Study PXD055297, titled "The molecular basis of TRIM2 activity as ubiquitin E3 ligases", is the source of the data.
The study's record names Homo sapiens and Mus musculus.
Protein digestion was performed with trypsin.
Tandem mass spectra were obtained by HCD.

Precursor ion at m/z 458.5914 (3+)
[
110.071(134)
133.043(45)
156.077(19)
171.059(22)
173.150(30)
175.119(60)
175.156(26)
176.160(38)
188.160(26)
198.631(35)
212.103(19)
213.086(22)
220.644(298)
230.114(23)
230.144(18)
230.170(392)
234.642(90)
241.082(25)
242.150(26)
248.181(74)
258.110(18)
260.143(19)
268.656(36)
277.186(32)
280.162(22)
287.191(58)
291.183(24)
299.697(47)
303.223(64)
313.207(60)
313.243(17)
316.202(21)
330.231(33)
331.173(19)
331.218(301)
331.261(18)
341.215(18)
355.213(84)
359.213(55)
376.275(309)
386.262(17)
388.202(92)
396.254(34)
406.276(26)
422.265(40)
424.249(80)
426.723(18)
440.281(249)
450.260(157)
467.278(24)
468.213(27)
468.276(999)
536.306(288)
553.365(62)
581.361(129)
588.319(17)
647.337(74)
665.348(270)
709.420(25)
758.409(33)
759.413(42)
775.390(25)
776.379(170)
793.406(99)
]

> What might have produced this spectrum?
[TMT6plex]-THIQEC[Carbamidomethyl]K[TMT6plex] - 99%

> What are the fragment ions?
mz,ion
376.275,y1
536.306,y2
268.656,y2++
665.348,y3
793.406,y4
331.218,b1
468.276,b2
234.642,b2++
581.361,b3
291.183,b3++
709.420,b4
355.213,b4++
260.143,y2-NH3++
647.337,y3-H2O
775.390,y4-H2O
776.379,y4-NH3
388.202,y4-H2O++
303.223,a1
440.281,a2
553.365,a3
230.114,QE-CO internal
242.150,IQ internal
258.110,QE internal
110.071,Imm-H
133.043,Imm-C(cam)
230.170,cleaved tag

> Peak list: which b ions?
b1, b2, b3 and b4.

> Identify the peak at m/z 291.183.
The m/z 291.183 peak is b3++, meaning the first 3 residues (THI), charge 2+.

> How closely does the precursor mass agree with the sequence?
Computed m/z 458.5919, giving -1.1 ppm error.

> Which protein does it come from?
Mucolipin-1 (Mcoln1, Q99J21, Mus musculus), residues 279 to 285.